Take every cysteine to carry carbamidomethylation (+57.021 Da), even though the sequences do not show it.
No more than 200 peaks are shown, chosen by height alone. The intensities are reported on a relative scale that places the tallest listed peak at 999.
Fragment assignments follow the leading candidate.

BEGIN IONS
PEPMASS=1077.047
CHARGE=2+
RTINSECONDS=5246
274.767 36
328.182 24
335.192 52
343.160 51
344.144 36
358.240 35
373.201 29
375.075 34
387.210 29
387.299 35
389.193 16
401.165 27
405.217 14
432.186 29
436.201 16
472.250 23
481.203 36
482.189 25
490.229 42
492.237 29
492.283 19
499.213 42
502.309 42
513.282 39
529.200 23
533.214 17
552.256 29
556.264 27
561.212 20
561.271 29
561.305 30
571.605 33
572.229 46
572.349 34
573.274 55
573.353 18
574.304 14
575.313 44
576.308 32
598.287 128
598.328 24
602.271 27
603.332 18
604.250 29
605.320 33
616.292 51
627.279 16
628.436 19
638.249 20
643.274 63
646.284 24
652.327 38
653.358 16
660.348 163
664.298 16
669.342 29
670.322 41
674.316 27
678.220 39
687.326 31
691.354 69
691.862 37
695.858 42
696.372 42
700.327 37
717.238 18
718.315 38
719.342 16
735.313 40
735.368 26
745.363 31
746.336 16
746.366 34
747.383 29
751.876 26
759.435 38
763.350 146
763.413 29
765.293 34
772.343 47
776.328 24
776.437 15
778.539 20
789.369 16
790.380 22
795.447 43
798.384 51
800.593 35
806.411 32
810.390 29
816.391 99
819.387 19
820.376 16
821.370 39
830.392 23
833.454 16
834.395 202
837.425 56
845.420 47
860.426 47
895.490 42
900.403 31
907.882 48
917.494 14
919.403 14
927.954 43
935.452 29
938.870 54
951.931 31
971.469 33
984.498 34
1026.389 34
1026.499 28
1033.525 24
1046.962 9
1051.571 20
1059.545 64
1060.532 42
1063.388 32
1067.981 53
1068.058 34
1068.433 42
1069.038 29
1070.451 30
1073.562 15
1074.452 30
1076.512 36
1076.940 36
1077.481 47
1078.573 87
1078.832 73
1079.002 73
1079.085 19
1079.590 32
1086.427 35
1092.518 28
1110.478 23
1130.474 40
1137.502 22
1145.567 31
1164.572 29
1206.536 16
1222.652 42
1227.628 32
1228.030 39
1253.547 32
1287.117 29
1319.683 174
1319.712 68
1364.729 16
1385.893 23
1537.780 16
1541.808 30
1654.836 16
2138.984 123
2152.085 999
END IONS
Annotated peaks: y5 572.349, y7 776.437, y9 1051.571, y12 1319.683, y12^2+ 660.348, y13^2+ 695.858, y14 1537.780, b3 343.160, b6 616.292, b7 763.350, b8 834.395, b5-H2O 499.213, b6-H2O 598.287, b7-NH3 746.336, b8-H2O 816.391, a7 735.368, y5 isotope 573.353
Sequences that fit:
1) DQVSSVFAPGNFQGFALVNR - strong
Modified residues: none; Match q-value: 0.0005

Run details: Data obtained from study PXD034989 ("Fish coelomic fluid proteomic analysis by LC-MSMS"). The enzyme used for digestion was trypsin. Instrument for these spectra: timsTOF Pro.